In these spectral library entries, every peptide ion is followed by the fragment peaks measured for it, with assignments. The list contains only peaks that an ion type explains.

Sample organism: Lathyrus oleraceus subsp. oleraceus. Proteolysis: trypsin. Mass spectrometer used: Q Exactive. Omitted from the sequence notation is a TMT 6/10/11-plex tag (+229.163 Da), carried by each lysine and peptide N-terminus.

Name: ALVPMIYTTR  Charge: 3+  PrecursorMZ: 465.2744
112.087:28 = R-NH3 immonium
136.076:226 = Y immonium
158.092:74 = y(1)-NH3
175.107:17 = int(TT-CO)
175.119:187 = y(1)
185.092:19 = int(TT-H2O)
201.106:91 = int(PM-CO)
203.103:28 = int(TT)
229.100:66 = int(PM)
230.170:298 = whole tag
237.123:27 = int(YT-CO)
245.131:17 = int(MI)
247.107:27 = int(YT-H2O)
259.140:108 = y(2)-NH3
265.118:22 = int(YT)
273.212:124 = a(1)
276.166:56 = y(2)
301.207:502 = b(1)
360.186:38 = y(3)-NH3
377.214:140 = y(3)
386.296:175 = a(2)
414.291:902 = b(2)
485.364:151 = a(3)
513.360:1000 = b(3)
522.268:24 = y(4)-H2O
523.252:37 = y(4)-NH3
540.277:323 = y(4)
610.415:26 = b(4)
653.361:248 = y(5)
713.457:53 = a(5)
741.453:102 = b(5)
784.401:94 = y(6)
881.460:30 = y(7)
Match probability: 99%

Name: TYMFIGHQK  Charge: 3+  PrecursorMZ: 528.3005
110.072:294 = H immonium
120.081:190 = F immonium
136.076:62 = Y immonium
230.170:1000 = whole tag
331.218:74 = b(1)
376.275:409 = y(1)
466.285:28 = a(2)
476.271:18 = b(2)-H2O
486.321:18 = y(2)-H2O
487.308:55 = y(2)-NH3
494.280:202 = b(2)
504.334:171 = y(2)
597.327:52 = a(3)
625.321:359 = b(3)
698.415:25 = y(4)
744.397:59 = a(4)
772.389:163 = b(4)
885.479:26 = b(5)
Match probability: 99%

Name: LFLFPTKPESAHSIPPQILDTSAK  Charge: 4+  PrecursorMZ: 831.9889
110.072:398 = H immonium
120.081:83 = F immonium
167.118:32 = int(PP-CO)
195.113:53 = int(PP)
226.119:239 = int(PQ)
227.102:36 = int(PE)
230.170:1000 = whole tag
242.150:46 = int(QI)
315.260:167 = a(1)
323.171:274 = int(PPQ)
339.203:91 = int(PQI)
343.254:292 = b(1)
376.275:404 = y(1)
436.256:87 = int(IPPQ)
447.313:158 = y(2)
490.322:275 = b(2)
534.346:294 = y(3)
575.409:61 = a(3)
603.405:298 = b(3)
635.392:420 = y(4)
750.419:321 = y(5)
750.476:253 = b(4)
766.465:67 = b(9) 2+
809.984:122 = b(10) 2+
863.502:333 = y(6)
948.544:134 = b(13)-H2O 2+
1298.752:323 = y(10)
1305.831:422 = b(7)
1689.998:503 = b(11)
1827.056:258 = b(12)
Match probability: 99%

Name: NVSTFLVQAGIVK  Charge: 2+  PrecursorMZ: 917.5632
120.081:139 = F immonium
171.114:23 = int(GI)
228.134:63 = int(VQ)
230.170:1000 = whole tag
261.159:40 = int(FL)
316.218:144 = a(1)
344.213:658 = b(1)
362.207:37 = int(TFL)
370.209:40 = int(QAGI)
376.275:547 = y(1)
415.286:236 = a(2)
443.281:214 = b(2)
475.344:335 = y(2)
512.299:38 = b(3)-H2O
530.313:305 = b(3)
588.429:65 = y(3)
603.365:85 = a(4)
613.351:114 = b(4)-H2O
631.362:328 = b(4)
645.447:235 = y(4)
716.485:126 = y(5)
750.435:132 = a(5)
760.419:102 = b(5)-H2O
778.430:553 = b(5)
827.517:101 = y(6)-NH3
844.540:96 = y(6)
863.515:75 = a(6)
891.512:500 = b(6)
943.613:110 = y(7)
990.582:197 = b(7)
1118.640:99 = b(8)
Match probability: 99%

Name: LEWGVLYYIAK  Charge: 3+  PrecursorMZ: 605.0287
136.076:1000 = Y immonium
230.170:337 = whole tag
249.160:127 = int(LY-CO)
277.154:40 = int(LY)
299.139:98 = int(YY-CO)
315.259:79 = a(1)
327.133:29 = int(YY)
343.254:131 = b(1)
359.249:11 = y(1)-NH3
376.275:393 = y(1)
444.302:64 = a(2)
447.313:809 = y(2)
472.297:276 = b(2)
560.397:365 = y(3)
630.381:60 = a(3)
658.377:172 = b(3)
687.403:34 = a(4)
715.397:970 = b(4)
723.460:163 = y(4)
786.471:299 = a(5)
814.466:875 = b(5)
886.524:58 = y(5)
899.556:63 = a(6)
927.550:450 = b(6)
1062.625:25 = a(7)
1090.620:84 = b(7)
Match probability: 99%